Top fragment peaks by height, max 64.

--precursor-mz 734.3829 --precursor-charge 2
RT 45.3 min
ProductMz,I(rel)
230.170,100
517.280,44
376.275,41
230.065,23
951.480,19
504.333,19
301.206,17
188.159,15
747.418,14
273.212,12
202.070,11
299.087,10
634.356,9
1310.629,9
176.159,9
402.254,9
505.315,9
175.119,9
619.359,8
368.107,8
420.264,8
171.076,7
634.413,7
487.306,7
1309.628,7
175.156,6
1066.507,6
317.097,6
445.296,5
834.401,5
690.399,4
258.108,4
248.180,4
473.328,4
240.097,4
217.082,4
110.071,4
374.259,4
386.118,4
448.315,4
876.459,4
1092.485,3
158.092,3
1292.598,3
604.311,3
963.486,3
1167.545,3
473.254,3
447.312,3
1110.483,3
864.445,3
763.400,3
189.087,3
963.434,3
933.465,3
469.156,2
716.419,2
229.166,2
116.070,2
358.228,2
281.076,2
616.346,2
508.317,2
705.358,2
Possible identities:
1. (+229.16)-ATN(+0.98)STEEEK(+229.16) | very high
Modified residues: a TMT 6/10/11-plex tag on the N-terminus, deamidation on N3 and a TMT 6/10/11-plex tag on K9
Elemental formula: C55[13C]8H104N12[15N]2O25
Error: +0.4 ppm
Matched intensity: 54%
Cleavages seen: 8 of 8
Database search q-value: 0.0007
Species: Homo sapiens
Precursor neutral mass: 1466.751 Da
Matched peaks: {"376.275": "y_1", "505.315": "y_2", "634.356": "y_3", "763.400": "y_4", "864.445": "y_5", "951.480": "y_6", "1066.507": "y_7", "1167.545": "y_8", "301.206": "b_1", "402.254": "b_2", "517.280": "b_3", "604.311": "b_4", "705.358": "b_5", "834.401": "b_6", "963.434": "b_7", "1092.485": "b_8", "487.306": "y_2-H2O", "616.346": "y_3-H2O", "933.465": "y_6-H2O", "273.212": "a_1", "374.259": "a_2", "230.170": "whole tag"}

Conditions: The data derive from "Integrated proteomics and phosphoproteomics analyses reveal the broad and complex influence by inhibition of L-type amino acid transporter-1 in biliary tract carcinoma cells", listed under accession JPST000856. Species: Homo sapiens. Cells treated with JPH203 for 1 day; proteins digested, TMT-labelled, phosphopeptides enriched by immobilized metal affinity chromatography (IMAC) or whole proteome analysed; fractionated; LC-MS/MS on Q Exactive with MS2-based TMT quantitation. Sample details: strain: KKU-213; material: biliary tract cancer cells; extract: whole proteome. Peptides were produced with trypsin as the protease. The peptides were measured on Q Exactive.